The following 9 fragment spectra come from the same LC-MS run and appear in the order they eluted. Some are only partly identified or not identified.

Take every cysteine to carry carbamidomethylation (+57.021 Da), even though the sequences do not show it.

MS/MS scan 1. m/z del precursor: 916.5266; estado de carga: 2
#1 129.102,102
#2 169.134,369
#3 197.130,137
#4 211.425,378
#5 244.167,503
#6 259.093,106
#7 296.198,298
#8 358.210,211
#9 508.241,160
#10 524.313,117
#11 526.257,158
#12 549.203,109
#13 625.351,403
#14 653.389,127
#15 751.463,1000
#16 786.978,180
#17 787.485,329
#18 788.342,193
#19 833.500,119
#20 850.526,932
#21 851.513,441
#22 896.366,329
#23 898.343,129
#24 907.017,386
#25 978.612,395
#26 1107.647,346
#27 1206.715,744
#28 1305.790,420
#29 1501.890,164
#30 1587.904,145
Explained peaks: y14²⁺ (751.463), y8 (850.526), y11 (1206.715), y2 (244.167), y16²⁺ (851.513), y12 (1305.790), y9 (978.612), p-H2O²⁺ (907.017), internal PV-CO (169.134), y10 (1107.647), y15²⁺ isotope (787.485), internal PVV (296.198), y3 (358.210), y15²⁺ (786.978), y14 (1501.890), b5-H2O (508.241), b5 (526.257), b15 (1587.904), internal PV (197.130), y12²⁺ (653.389), y8-NH3 (833.500), internal PVVVE (524.313), b2 (259.093), y1-H2O (129.102)
Sequences that fit: {"EEAPVVVEKPKPAVNPK selected as M+1": "99%"}
Precursor neutral mass: 1831.039 Da (M+1 peak); Stretches of unproven order: P4-V5, P10-V14, P16-K17

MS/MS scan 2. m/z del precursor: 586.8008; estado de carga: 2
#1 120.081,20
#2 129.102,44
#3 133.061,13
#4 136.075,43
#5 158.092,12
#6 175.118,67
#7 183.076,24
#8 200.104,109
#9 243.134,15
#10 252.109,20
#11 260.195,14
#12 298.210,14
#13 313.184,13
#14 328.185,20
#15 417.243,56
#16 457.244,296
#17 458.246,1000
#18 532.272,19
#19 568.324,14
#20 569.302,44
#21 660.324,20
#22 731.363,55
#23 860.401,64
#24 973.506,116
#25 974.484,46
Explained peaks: y8 (973.506), b2 (200.104), y1 (175.118), y7 (860.401), y3 (417.243), y6 (731.363), b2-NH3 (183.076), y5 (660.324), y4 (532.272), b3 (313.184), y1-NH3 (158.092)
Sequences that fit: {"AQLEAQN(+0.98)LER": "99%"}
Precursor neutral mass: 1171.587 Da; Stretches of unproven order: A1-Q2, L8-E9

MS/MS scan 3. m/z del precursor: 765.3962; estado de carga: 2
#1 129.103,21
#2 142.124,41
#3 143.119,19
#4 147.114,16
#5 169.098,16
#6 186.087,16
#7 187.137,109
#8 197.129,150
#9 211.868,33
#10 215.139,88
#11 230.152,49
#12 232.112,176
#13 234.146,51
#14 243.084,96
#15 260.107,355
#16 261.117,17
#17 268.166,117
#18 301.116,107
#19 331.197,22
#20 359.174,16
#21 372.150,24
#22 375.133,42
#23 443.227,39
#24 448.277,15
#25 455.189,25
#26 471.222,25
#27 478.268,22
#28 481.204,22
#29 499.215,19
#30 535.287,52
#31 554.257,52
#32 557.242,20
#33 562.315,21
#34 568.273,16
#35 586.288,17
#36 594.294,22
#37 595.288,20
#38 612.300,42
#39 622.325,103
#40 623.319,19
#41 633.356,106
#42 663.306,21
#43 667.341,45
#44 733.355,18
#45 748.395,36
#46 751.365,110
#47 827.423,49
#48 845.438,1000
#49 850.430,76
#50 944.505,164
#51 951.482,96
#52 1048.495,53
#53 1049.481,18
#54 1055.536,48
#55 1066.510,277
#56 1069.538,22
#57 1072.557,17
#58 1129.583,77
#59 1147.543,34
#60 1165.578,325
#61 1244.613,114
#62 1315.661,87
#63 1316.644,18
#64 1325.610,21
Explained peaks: y8 (845.438), y9 (944.505), b2-H2O (197.129), b3-H2O (268.166), y12 (1244.613), internal N(+0.98)GQ (301.116), y6 (633.356), b2 (215.139), y13 (1315.661), y11 (1129.583), y2 (234.146), y8-H2O (827.423), y10-NH3 (1055.536), b7-H2O (667.341), internal PDANTL (612.300), y7 (748.395), internal AN(+0.98)GQ (372.150), y1-H2O (129.103), y5 (562.315), internal PDANT (499.215), y10 (1072.557), b6 (586.288), y1 (147.114), internal GQ (186.087), b6-H2O (568.273), y4 (448.277)
Sequences that fit: {"LTAN(+0.98)GQVPDANTLSK": "99%"}
Precursor neutral mass: 1528.778 Da; Stretches of unproven order: L1-T2, T12-L13

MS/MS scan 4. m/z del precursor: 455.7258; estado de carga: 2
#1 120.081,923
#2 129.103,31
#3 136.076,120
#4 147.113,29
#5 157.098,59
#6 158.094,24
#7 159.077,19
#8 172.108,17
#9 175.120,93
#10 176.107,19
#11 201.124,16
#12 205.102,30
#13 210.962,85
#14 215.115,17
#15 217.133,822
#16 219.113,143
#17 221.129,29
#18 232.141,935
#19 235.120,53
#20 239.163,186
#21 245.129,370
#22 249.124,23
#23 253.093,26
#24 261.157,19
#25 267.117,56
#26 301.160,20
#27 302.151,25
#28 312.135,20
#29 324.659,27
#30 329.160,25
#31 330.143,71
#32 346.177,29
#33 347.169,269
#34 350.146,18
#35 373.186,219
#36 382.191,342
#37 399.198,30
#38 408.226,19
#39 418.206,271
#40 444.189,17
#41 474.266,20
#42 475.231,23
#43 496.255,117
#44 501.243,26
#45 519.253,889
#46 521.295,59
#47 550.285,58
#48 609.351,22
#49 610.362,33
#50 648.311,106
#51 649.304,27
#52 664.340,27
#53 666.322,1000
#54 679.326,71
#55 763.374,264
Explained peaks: y6 (666.322), y2 (232.141), immonium F (120.081), y5 (519.253), a2 (217.133), b2 (245.129), y7²⁺ (382.191), y4 (418.206), y3 (347.169), y7 (763.374), y7-H2O²⁺ (373.186), y6-H2O (648.311), y1 (175.120), y3-NH3 (330.143), internal PFT (346.177), internal FT-CO (221.129), y6-H2O²⁺ (324.659), y5-H2O (501.243), y3-H2O (329.160), y1-NH3 (158.094), internal FT (249.124), b4-H2O (475.231), y2-NH3 (215.115)
Sequences that fit: {"FPFTAN(+0.98)GR": "99%"}
Precursor neutral mass: 909.437 Da; Stretches of unproven order: none

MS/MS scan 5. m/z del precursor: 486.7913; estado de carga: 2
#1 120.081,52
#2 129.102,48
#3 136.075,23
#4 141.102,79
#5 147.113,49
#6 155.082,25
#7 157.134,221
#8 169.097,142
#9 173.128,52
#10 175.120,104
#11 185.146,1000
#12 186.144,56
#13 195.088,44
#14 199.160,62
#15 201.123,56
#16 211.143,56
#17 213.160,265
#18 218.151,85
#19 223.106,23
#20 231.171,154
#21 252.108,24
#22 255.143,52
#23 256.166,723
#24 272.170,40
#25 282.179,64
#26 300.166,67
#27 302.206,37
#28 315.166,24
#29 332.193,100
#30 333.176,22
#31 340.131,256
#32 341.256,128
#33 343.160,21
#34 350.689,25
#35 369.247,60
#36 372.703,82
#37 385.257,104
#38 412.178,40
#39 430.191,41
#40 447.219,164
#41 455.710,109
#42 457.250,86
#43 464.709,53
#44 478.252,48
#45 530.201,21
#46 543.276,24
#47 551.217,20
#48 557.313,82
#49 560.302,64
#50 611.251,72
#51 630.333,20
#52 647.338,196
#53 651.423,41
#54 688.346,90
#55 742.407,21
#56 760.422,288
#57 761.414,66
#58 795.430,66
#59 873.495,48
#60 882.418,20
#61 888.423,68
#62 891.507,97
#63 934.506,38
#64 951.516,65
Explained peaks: y7 (760.422), b2 (213.160), y6 (647.338), y4 (447.219), y3 (332.193), y2 (218.151), y5 (560.302), y2-NH3 (201.123), y1 (147.113), y1-H2O (129.102), y8 (873.495), y4-NH3 (430.191), y5-NH3 (543.276), y3-NH3 (315.166), internal LN(+0.98)N (343.160), y7-H2O (742.407)
Sequences that fit: {"VLLSLN(+0.98)NAK": "80%", "VLLSLNN(+0.98)AK": "20%"}
The peaks do not settle the modification site.
Precursor neutral mass: 971.568 Da

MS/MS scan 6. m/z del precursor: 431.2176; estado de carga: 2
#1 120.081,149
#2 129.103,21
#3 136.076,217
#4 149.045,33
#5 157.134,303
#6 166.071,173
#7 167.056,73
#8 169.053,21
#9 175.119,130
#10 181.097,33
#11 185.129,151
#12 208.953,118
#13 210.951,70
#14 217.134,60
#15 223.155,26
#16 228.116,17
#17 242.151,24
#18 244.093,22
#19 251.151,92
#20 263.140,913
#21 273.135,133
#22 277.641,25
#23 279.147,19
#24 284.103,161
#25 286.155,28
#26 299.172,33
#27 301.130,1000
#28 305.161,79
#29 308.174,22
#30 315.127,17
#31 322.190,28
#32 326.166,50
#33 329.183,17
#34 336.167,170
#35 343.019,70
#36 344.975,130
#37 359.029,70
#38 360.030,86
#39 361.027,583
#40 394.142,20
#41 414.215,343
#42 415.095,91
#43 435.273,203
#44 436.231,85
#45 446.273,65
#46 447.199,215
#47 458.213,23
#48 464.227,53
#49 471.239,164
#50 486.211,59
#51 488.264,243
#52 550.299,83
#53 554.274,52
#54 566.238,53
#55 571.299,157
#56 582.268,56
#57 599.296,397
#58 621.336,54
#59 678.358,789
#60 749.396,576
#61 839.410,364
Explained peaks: b2 (301.130), y2 (263.140), b5 (599.296), b3 (414.215), immonium Y (136.076), b4 (471.239), a5 (571.299), immonium F (120.081), a2 (273.135), internal HIGQ (436.231), b5-NH3 (582.268), internal IGQ (299.172), internal HIG (308.174)
Sequences that fit: {"YHIGQPF": "80%", "none of these": "20%"}
Precursor neutral mass: 860.421 Da

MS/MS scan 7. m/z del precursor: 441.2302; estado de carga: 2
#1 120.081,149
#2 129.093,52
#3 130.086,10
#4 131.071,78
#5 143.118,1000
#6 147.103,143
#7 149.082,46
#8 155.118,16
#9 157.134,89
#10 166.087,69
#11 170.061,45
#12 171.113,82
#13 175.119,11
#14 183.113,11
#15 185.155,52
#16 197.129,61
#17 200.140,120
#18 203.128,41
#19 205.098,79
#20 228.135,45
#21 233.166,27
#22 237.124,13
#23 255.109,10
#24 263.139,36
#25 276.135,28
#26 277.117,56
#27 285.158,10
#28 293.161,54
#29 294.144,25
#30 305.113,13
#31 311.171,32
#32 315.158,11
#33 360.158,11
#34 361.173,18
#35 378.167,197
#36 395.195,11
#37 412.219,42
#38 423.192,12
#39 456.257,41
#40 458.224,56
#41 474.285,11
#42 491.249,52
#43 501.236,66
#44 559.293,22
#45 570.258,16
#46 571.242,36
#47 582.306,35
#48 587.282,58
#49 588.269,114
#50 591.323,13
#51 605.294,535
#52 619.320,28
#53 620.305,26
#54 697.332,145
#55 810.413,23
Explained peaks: immonium F (120.081), y5 (697.332), a2 (157.134), y1 (166.087), b4 (456.257), y2 (263.139), y4 (582.306), b5 (619.320), y6 (810.413), a5 (591.323)
Sequences that fit: {"ALDRYPF": "90%"}
Precursor neutral mass: 880.446 Da; Termini: one end was not made by the enzyme; Stretches of unproven order: none

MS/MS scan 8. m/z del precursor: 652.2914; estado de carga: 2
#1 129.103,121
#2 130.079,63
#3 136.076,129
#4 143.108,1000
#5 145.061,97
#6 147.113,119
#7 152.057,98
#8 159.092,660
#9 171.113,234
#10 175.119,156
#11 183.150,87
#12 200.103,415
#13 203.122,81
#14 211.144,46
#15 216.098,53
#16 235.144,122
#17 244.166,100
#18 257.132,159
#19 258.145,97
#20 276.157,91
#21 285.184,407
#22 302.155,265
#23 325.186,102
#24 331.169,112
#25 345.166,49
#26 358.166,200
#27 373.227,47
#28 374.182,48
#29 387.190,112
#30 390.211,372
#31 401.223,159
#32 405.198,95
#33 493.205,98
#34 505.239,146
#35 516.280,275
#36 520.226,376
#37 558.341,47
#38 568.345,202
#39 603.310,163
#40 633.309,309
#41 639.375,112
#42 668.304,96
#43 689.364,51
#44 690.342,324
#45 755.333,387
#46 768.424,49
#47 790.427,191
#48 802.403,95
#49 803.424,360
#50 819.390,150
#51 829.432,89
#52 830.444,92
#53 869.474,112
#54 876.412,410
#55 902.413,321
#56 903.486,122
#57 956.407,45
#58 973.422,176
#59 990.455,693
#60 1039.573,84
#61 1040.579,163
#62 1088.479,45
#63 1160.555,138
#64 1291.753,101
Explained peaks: immonium W (159.092), y6 (755.333), y3 (390.211), y7 (902.413), y1 (175.119), y4 (505.239), immonium Y (136.076), b2 (145.061), y5 (668.304), b3 (216.098), y8 (1088.479)
Sequences that fit: {"SGAWFSYN(+0.98)SQR": "99%"}
Precursor neutral mass: 1302.568 Da; Stretches of unproven order: S1-G2, S9-Q10

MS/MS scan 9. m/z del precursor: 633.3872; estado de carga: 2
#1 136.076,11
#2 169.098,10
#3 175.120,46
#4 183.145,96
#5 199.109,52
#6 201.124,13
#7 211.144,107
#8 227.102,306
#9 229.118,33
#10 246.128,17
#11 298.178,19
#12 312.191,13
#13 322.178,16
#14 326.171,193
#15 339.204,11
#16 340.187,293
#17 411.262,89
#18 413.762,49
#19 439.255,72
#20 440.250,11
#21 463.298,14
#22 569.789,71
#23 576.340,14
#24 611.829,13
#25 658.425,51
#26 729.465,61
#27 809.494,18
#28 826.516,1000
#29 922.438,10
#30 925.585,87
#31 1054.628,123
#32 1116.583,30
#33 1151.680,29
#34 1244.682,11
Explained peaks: y8 (826.516), internal PE (227.102), b3 (340.187), internal PEV (326.171), y10 (1054.628), b2 (211.144), a4 (411.262), y9 (925.585), b4 (439.255), y7 (729.465), internal PE-CO (199.109), y6 (658.425), y8²⁺ (413.762), y1 (175.120), internal EV (229.118), y11 (1151.680), y8-NH3 (809.494), b3-H2O (322.178), y9²⁺ (463.298), y11²⁺ (576.340), internal EV-CO (201.124), a3 (312.191), internal PAGI (339.204), internal PAGIT (440.250), internal PA (169.098)
Sequences that fit: {"LPEVPAGITIVR selected as M+1": "99%"}
Precursor neutral mass: 1264.760 Da (M+1 peak); Stretches of unproven order: G7-V11

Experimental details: This sample is of Brucella abortus origin. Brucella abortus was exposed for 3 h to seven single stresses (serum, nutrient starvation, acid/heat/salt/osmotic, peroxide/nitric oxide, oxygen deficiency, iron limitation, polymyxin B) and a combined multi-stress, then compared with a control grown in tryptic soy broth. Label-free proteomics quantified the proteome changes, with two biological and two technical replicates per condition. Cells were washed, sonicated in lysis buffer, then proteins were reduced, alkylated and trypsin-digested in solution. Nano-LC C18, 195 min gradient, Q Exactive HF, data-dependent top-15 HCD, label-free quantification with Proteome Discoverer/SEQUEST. Recorded for this sample: strain: 104-M; material: cells. The protease used was trypsin.